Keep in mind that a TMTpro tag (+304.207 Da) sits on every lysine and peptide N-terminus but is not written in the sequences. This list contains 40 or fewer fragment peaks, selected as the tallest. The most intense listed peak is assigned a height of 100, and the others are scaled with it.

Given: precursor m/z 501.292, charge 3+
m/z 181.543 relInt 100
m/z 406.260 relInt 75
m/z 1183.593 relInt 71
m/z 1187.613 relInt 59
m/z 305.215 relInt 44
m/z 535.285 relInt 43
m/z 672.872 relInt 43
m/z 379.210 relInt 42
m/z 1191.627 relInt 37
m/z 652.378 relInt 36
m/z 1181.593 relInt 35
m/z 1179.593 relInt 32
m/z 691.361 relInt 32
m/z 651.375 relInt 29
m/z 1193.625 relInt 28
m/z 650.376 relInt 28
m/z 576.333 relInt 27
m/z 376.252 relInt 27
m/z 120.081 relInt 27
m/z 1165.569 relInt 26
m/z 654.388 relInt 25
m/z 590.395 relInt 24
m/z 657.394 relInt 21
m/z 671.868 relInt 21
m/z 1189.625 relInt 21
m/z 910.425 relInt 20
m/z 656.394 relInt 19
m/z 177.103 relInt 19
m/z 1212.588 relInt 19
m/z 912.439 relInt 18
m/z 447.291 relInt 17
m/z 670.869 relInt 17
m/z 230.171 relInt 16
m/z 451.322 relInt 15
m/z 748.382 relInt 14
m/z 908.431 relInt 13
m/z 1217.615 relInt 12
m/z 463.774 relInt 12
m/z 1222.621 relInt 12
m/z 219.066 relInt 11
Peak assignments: [(451.322, "y1 +K"), (406.260, "y4++ +GFR"), (463.774, "y5++ +D"), (376.252, "b1 +A"), (447.291, "b2 +A"), (576.333, "b3 +E"), (691.361, "b4 +D"), (748.382, "b5 +G"), (590.395, "y2-NH3"), (120.081, "immonium F"), (305.215, "intact tag")]
Candidate sequences:
- AAEDGFRK (0.99)
Bond coverage: 6 of 7 | Neutral mass: 1500.854 Da

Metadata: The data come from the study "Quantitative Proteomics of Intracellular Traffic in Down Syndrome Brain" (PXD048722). Organism(s): Mus musculus. Conditions of this sample: strain: Ts65Dn x B6C3F1 offspring; material: cerebral cortex synaptic fraction; extract: Triton-insoluble synaptic fraction. The sample was digested using trypsin. The instrument in this experiment was Orbitrap Fusion.